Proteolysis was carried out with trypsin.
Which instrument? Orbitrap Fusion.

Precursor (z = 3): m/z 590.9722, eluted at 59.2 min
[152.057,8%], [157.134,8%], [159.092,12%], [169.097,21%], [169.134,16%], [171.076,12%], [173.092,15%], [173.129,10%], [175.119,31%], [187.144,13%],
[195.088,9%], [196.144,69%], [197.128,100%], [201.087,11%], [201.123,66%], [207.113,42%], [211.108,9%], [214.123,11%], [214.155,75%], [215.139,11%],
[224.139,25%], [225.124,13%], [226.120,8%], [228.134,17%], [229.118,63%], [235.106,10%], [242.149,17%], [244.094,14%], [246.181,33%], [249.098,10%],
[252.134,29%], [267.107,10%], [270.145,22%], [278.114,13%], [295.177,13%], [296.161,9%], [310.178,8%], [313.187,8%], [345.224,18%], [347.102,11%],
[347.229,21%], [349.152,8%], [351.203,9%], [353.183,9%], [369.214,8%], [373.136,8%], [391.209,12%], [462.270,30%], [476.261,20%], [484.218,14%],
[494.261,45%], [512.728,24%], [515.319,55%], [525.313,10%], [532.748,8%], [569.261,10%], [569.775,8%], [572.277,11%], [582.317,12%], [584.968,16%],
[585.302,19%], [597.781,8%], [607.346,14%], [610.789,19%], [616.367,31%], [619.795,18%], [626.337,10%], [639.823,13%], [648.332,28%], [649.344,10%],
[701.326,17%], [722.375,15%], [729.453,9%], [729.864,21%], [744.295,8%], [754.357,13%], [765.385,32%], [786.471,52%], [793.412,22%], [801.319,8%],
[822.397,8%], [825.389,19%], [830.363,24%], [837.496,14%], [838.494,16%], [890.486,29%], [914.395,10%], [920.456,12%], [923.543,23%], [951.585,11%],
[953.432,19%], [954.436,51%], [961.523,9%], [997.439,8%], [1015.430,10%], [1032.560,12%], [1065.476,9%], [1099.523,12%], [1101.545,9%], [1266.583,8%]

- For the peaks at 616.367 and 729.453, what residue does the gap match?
  The two peaks differ by 113.086; this matches leucine or isoleucine (L/I), residue mass 113.084.

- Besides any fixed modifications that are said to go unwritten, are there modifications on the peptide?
  No.

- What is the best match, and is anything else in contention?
  QIAYNEEHGITPATVK
P(correct): 99%

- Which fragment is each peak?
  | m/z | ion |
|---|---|
| 246.181 | y2 |
| 347.229 | y3 |
| 515.319 | y5 |
| 616.367 | y6 |
| 729.453 | y7 |
| 786.471 | y8 |
| 462.270 | y9++ |
| 648.332 | y12++ |
| 729.864 | y13++ |
| 765.385 | y14++ |
| 242.149 | b2 |
| 313.187 | b3 |
| 201.123 | y4-NH3++ |
| 639.823 | y12-NH3++ |
| 224.139 | b2-H2O |
| 225.124 | b2-NH3 |
| 295.177 | b3-H2O |
| 296.161 | b3-NH3 |
| 572.277 | b5-H2O |
| 701.326 | b6-H2O |
| 830.363 | b7-H2O |
| 484.218 | b8-H2O++ |
| 512.728 | b9-H2O++ |
| 619.795 | b11-H2O++ |
| 754.357 | b14-H2O++ |
| 214.155 | a2 |
| 584.968 | precursor-H2O+++ |
| 585.302 | precursor-NH3+++ |
| 252.134 | int. TPA-H2O |
| 270.145 | int. TPA |
| 349.152 | int. AYN |
| 369.214 | int. GITP |
| 373.136 | int. NEE |

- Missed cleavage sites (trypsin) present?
  No missed cleavages.

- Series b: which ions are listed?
  b2 and b3.